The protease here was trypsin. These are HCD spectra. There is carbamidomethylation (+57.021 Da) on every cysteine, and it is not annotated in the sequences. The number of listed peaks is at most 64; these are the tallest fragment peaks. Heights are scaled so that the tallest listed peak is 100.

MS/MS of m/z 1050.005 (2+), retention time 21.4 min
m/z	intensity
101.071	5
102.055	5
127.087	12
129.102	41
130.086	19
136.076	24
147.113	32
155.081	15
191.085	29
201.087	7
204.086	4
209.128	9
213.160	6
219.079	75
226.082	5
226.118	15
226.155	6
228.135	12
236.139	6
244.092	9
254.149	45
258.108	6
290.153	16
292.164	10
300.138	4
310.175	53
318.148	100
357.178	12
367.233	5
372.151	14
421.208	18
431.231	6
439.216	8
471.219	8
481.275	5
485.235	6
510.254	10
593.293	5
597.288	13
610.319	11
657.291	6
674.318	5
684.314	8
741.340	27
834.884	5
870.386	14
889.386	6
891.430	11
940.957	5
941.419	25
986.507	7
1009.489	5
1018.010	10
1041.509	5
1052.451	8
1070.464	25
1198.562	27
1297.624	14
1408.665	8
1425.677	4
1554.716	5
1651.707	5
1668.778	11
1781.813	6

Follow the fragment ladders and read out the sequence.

For precursor m/z 1050.005 and charge 2+: neutral mass 2097.995 Da.

Beginning at water plus a proton (19.018), read the y ions from the C-terminus:
y1 147.113: +128.095 = K
y2 310.175: +163.062 = Y
y3 439.216: +129.041 = E
y4 510.254: +71.038 = A
y5 597.288: +87.034 = S
y6 684.314: +87.026 = S
y7 741.340: +57.026 = G
y8 870.386: +129.046 = E
y9 941.419: +71.033 = A
y10 1070.464: +129.045 = E
y11 1198.562: +128.098 = K
y12 1297.624: +99.062 = V
y13 1425.677: +128.053 = Q
y14 1554.716: +129.039 = E
y15 1668.778: +114.062 = N
How far from the last y ion to MH+? 430.22 = a stretch that the mass alone does not identify

Start at 1.007 (a proton) and follow the b series from the N-terminus:
b2 219.079: +218.072 = a gap that could be A + M(+15.99), or M + S
b3 318.148: +99.069 = V
b4 431.231: +113.083 = L/I
b6 674.318: +243.087 = a gap that could be D + Q, or E + N, or G + W

Together the steps give [gap 218.072]VLNEQVKEAEGSSAEYK, with each open stretch written as its mass. I and L are not distinguished.

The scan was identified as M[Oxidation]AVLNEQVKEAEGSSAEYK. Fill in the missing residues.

M[Oxidation]A weighs 218.073, for the gap of 218.072.
The whole peptide comes to 2097.989 Da, against 2097.995 measured.

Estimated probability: 0.99
Peak identities:
immonium Q 101.071
immonium E 102.055
y1-H2O 129.102
y1-NH3 130.086
immonium Y 136.076
y1 147.113
b2-CH4SO 155.081
a2 191.085
internal EA 201.087
internal VL 213.160
b2 219.079
internal NE-H2O 226.082
internal LN 228.135
internal NE 244.092
b3-CH4SO 254.149
internal EQ 258.108
a3 290.153
y2-H2O 292.164
b3-H2O 300.138
y2 310.175
b3 318.148
internal LNE 357.178
b4-CH4SO 367.233
internal NEQ 372.151
y3-H2O 421.208
b4 431.231
y3 439.216
y9++ 471.219
b5-CH4SO 481.275
internal LNEQ 485.235
y4 510.254
y5 597.288
b6-CH4SO 610.319
b6-NH3 657.291
b6 674.318
y6 684.314
y7 741.340
y15++ 834.884
y8 870.386
y16++ 891.430
y17++ 940.957
y9 941.419
y10-H2O 1052.451
y10 1070.464
y11 1198.562
y12 1297.624
y13-NH3 1408.665
y13 1425.677
y14 1554.716
y15 1668.778